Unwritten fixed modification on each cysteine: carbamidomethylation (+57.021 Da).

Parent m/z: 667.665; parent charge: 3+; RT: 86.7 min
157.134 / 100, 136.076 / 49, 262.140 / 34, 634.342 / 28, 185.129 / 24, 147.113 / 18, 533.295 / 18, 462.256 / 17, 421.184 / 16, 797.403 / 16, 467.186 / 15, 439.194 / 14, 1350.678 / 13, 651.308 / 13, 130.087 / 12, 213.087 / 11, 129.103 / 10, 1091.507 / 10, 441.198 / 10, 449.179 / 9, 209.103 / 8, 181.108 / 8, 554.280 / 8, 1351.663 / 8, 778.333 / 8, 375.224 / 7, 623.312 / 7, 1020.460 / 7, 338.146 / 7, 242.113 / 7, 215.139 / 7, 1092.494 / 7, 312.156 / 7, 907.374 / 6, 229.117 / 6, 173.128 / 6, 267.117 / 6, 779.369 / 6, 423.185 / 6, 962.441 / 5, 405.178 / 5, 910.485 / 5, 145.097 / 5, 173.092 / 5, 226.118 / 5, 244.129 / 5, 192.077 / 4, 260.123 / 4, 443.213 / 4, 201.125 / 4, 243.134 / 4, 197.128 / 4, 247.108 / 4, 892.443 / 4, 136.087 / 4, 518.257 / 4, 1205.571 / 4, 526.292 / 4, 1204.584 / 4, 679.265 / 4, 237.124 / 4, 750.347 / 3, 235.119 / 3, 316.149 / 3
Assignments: y1 = 147.113, y2 = 262.140, y3 = 375.224, y4 = 462.256, y5 = 533.295, y6 = 634.342, y7 = 797.403, y8 = 910.485, y12 = 1350.678, b2 = 185.129, b4 = 443.213, b6 = 651.308, b10 = 1091.507, b11 = 1204.584, y1-H2O = 129.103, y1-NH3 = 130.087, y2-H2O = 244.129, a2 = 157.134, a6 = 623.312, internal TA-CO = 145.097, internal TA = 173.092, internal SI-CO = 173.128, internal AH-CO = 181.108, internal SI = 201.125, internal AH = 209.103, internal PD = 213.087, internal LE-CO = 215.139, internal VE = 229.117, internal HP = 235.119, internal TAS-H2O = 242.113, internal LE = 243.134, internal TAS = 260.123, internal PDV = 312.156, internal SID = 316.149, internal EAH = 338.146, internal AHPD = 421.184, internal YTAS = 423.185, internal PDVE = 441.198, internal EEAH = 467.186, internal PDVEL = 554.280, Y immonium = 136.076
Leading candidate: ALEEAHPDVELYTASIDK (99%)
PTMs: none
Share of listed intensity explained: 81%
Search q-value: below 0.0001
Protein: Uracil phosphoribosyltransferase (upp, B4EY88)
Precursor neutral mass: 1999.973 Da

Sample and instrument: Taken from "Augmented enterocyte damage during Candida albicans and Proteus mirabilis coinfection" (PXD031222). The study's record names Candida albicans and Proteus mirabilis HI4320. Experimental condition: strain: HI4320; medium: KBM cell culture medium; treatment: none (unconditioned medium); time: 5 h. Enzyme used for proteolysis: trypsin. Measurements were performed with Q Exactive HF as the instrument.